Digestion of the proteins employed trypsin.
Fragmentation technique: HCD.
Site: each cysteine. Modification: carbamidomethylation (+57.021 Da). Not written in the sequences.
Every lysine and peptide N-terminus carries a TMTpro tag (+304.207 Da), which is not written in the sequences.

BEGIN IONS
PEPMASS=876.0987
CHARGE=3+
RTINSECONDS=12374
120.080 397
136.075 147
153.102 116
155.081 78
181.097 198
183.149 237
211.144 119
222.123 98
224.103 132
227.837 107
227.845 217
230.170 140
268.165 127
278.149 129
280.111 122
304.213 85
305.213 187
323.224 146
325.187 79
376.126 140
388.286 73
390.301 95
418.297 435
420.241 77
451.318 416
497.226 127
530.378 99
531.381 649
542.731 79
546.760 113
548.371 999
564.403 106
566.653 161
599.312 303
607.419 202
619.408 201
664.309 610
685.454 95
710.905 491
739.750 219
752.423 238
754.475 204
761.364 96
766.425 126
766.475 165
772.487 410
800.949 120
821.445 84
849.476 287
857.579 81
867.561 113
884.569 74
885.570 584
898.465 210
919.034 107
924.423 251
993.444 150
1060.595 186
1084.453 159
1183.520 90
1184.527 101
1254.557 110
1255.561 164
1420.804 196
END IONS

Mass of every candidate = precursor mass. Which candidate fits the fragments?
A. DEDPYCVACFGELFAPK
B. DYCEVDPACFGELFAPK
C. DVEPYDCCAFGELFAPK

Answer: A
Matches (b and y ions) = 11 for A, 7 for B and 6 for C.

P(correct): 99%
Annotation: y1 = 451.318, y2 = 548.371, y3 = 619.408, y4 = 766.475, b1 = 420.241, b3 = 664.309, b4 = 761.364, b5 = 924.423, b6 = 1084.453, b7 = 1183.520, b8 = 1254.557, imm F = 120.080, imm Y = 136.075, intact tag = 305.213, b7 M+1 = 1184.527, b8 M+1 = 1255.561